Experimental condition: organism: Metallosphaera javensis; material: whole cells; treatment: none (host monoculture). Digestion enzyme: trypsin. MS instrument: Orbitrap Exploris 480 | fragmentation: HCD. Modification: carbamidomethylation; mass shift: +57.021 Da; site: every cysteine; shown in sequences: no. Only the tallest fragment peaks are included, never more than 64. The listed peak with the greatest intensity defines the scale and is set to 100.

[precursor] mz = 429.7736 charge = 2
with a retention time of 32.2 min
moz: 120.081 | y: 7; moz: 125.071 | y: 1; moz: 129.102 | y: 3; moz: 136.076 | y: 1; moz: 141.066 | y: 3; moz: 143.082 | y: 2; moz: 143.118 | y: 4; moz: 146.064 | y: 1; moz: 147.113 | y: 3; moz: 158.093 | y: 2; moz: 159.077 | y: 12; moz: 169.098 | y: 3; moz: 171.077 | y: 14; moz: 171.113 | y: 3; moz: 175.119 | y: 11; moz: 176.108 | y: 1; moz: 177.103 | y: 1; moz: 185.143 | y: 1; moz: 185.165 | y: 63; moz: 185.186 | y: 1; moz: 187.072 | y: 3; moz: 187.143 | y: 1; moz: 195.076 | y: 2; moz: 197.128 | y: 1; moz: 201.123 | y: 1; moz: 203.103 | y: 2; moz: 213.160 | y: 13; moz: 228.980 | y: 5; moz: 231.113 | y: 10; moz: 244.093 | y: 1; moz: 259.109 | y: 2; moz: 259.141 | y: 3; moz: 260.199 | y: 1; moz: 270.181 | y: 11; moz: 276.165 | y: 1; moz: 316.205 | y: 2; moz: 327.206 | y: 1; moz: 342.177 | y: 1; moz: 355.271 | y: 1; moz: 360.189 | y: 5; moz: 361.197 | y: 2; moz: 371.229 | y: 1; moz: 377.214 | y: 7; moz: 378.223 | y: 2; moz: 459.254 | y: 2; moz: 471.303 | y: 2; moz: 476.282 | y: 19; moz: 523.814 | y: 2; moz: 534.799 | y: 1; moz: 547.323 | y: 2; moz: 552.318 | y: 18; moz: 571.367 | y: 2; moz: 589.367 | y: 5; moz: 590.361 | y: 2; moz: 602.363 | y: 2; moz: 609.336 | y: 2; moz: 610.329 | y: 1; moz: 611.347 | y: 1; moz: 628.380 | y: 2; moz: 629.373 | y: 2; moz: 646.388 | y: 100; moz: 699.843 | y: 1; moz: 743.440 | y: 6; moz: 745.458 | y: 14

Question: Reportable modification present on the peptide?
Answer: No reportable modification.

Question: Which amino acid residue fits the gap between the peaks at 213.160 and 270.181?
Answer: gap=57.021; residue=glycine (G); residue mass=57.021

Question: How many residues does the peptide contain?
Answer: A total of 8 residues.

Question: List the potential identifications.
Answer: LVGIVTTR
Reliability: 0.99
Alternatives: none

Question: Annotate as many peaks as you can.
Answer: {"143.118": "int GI-CO", "158.093": "y1-NH3", "171.113": "int GI", "175.119": "y1", "185.165": "a2", "201.123": "int VT", "203.103": "int TT", "213.160": "b2", "259.141": "y2-NH3", "270.181": "b3", "276.165": "y2", "360.189": "y3-NH3", "371.229": "int GIVT", "377.214": "y3", "459.254": "y4-NH3", "476.282": "y4", "589.367": "y5", "628.380": "y6-H2O", "646.388": "y6", "745.458": "y7"}

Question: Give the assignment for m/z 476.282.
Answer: Identity of m/z 476.282: y4 - the last 4 residues (VTTR), charge 1+.

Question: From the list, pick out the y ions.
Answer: y1, y2, y3, y4, y5, y6 and y7.

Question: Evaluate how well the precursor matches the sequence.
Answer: Calculated m/z 429.7740 implies an error of -0.9 ppm.

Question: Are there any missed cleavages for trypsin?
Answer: Zero.